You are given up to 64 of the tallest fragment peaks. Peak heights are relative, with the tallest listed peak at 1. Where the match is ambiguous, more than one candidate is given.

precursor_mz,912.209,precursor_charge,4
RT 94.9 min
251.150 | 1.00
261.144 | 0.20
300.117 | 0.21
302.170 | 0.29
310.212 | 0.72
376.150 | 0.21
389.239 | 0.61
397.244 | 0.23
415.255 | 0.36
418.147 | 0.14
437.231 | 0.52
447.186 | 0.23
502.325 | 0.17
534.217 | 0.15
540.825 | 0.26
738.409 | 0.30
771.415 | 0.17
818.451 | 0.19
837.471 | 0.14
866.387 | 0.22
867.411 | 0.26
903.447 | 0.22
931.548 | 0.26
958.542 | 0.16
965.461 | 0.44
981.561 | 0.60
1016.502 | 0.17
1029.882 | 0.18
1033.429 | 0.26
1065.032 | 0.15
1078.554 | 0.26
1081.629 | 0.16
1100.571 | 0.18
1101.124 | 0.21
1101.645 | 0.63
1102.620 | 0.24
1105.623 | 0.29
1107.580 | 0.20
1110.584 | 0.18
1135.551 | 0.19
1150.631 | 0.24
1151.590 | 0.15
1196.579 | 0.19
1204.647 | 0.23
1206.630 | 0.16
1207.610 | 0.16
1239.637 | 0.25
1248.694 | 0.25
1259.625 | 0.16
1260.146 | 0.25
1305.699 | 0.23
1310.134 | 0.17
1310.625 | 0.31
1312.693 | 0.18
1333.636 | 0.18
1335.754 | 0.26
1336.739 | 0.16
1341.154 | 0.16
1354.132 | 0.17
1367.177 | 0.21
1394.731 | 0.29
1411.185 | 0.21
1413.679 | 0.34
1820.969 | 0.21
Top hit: IHWWENVYGFDMSCIKDVAIKEPLVDVVDPK 60%
Peak identities:
771.415	y7
981.561	y9
1110.584	y10
251.150	b2
437.231	b3
866.387	b6
965.461	b7
1259.625	b21-18(2+)
Apparently also in the isolation window: LTISPDYAYGATGHPGIIPPHATLVFDVELLKLE/4 at m/z 912.74, with y2 261.144, y3 389.239, b4 415.255, y4 502.325, y8 958.542, b13 1310.625

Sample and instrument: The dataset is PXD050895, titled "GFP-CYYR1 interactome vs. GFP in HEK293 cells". The sample derives from Homo sapiens. Enzyme used for proteolysis: trypsin. Spectra were recorded on Q Exactive HF-X using HCD fragmentation.